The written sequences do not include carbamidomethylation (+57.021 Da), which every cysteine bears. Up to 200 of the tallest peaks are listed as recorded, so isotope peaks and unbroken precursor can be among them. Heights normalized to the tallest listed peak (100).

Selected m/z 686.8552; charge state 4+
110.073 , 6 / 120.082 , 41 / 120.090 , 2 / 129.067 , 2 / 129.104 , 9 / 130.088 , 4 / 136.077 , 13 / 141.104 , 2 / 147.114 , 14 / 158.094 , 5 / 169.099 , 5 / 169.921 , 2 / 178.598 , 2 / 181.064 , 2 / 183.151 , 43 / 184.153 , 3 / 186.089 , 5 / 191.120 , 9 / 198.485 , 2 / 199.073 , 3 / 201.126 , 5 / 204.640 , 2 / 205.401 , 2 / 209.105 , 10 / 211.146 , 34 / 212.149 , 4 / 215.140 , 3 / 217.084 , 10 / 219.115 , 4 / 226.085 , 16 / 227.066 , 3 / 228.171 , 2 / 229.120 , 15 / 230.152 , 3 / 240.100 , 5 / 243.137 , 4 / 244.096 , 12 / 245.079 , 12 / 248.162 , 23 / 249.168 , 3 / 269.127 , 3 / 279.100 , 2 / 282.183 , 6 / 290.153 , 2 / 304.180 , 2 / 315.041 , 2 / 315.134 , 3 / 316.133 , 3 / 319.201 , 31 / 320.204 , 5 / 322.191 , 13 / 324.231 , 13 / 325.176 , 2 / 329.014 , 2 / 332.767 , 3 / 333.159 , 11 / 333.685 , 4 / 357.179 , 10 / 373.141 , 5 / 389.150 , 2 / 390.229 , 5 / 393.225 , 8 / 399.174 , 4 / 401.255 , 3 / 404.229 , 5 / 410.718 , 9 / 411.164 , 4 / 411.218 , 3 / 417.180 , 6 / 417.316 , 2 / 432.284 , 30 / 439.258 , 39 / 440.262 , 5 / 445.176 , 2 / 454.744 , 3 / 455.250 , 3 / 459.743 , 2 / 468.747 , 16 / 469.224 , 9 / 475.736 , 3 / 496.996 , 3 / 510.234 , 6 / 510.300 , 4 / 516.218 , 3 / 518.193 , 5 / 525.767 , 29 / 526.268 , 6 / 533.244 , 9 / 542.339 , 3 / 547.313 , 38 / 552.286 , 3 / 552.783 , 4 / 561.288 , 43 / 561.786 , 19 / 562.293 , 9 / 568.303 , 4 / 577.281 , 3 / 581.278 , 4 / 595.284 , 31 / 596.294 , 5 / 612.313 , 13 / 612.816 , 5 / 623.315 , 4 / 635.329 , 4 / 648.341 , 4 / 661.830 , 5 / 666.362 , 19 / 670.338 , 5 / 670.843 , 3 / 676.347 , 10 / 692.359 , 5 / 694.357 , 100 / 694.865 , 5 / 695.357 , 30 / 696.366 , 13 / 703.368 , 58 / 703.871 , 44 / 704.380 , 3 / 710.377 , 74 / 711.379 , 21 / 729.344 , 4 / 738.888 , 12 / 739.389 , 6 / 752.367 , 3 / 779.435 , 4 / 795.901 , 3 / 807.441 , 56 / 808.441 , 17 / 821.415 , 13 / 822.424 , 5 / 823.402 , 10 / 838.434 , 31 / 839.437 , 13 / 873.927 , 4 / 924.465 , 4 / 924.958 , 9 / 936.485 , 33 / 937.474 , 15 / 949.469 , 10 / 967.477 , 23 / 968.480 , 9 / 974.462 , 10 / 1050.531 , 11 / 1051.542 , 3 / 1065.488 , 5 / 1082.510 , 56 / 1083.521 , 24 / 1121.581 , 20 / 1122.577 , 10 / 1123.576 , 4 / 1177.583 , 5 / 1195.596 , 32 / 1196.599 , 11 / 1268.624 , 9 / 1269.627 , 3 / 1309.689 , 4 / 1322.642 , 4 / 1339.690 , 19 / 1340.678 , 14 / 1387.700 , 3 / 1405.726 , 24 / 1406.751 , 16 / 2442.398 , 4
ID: LAHASDVLENAFAPLLDEQYDLATK
Confidence in the match: firm, 99%
Molecular formula: C123H190N30O41
Mass error: +7.7 ppm
Share of listed intensity explained: 86%
Protein match: Golgi phosphoprotein 3 (GOLPH3, Q9H4A6)
Location: 242-266
Residues the ladder does not order: L1-H3, S5-D6, P14-L15
Identified fragments:
* 147.114 = y1
* 248.162 = y2
* 319.201 = y3
* 432.284 = y4
* 547.313 = y5
* 710.377 = y6
* 838.434 = y7
* 967.477 = y8
* 1082.510 = y9
* 1195.596 = y10
* 1405.726 = y12
* 703.368 = y12^2+
* 738.888 = y13^2+
* 322.191 = b3
* 393.225 = b4
* 595.284 = b6
* 694.357 = b7
* 807.441 = b8
* 404.229 = b8^2+
* 936.485 = b9
* 468.747 = b9^2+
* 1050.531 = b10
* 525.767 = b10^2+
* 1121.581 = b11
* 561.288 = b11^2+
* 1268.624 = b12
* 1339.690 = b13
* 670.338 = b13^2+
* 129.104 = y1-18
* 130.088 = y1-17
* 230.152 = y2-18
* 692.359 = y6-18
* 821.415 = y7-17
* 410.718 = y7-18^2+
* 949.469 = y8-18
* 475.736 = y8-17^2+
* 1065.488 = y9-17
* 533.244 = y9-17^2+
* 1177.583 = y10-18
* 1387.700 = y12-18
* 304.180 = b3-18
* 577.281 = b6-18
* 676.347 = b7-18
* 459.743 = b9-18^2+
* 552.286 = b11-18^2+
* 1322.642 = b13-17
* 661.830 = b13-17^2+
* 666.362 = a7
* 141.104 = internal AP-28
* 158.094 = internal NA-28
* 169.099 = internal AP
* 183.151 = internal PL-28
* 186.089 = internal NA
* 191.120 = internal AF-28
* 201.126 = internal LD-28
* 209.105 = internal AH
* 211.146 = internal PL
* 215.140 = internal LE-28
* 217.084 = internal DE-28
* 219.115 = internal AF
* 226.085 = internal EN-18
* 227.066 = internal DE-18
* 229.120 = internal LD
* 243.137 = internal LE
* 244.096 = internal EN
* 245.079 = internal DE
* 279.100 = internal YD
* 282.183 = internal APL
* 290.153 = internal AFA
* 315.134 = internal ENA
* 324.231 = internal PLL
* 333.159 = internal NAF
* 357.179 = internal LEN
* 373.141 = internal DEQ
* 411.164 = internal HASD
* 439.258 = internal PLLD
* 568.303 = internal PLLDE
* 696.366 = internal PLLDEQ
* 110.073 = H immonium
* 120.082 = F immonium
* 136.077 = Y immonium
* 184.153 = internal PL-28 M+1
* 212.149 = internal PL M+1
* 249.168 = y2 M+1
* 320.204 = y3 M+1
* 411.218 = y7-18^2+ M+1
* 440.262 = internal PLLD M+1
* 526.268 = b10^2+ M+1
* 552.783 = b11-18^2+ M+1
* 561.786 = b11^2+ M+1
* 670.843 = b13^2+ M+1
* 695.357 = b7 M+1
* 703.871 = y12^2+ M+1
* 711.379 = y6 M+1
* 739.389 = y13^2+ M+1
* 808.441 = b8 M+1
* 822.424 = y7-17 M+1
* 839.437 = y7 M+1
* 968.480 = y8 M+1
* 1051.542 = b10 M+1
* 1083.521 = y9 M+1
* 1122.577 = b11 M+1
* 1123.576 = b11 M+2
* 1196.599 = y10 M+1
* 1269.627 = b12 M+1

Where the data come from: Organism(s): Homo sapiens. Fragmentation: HCD.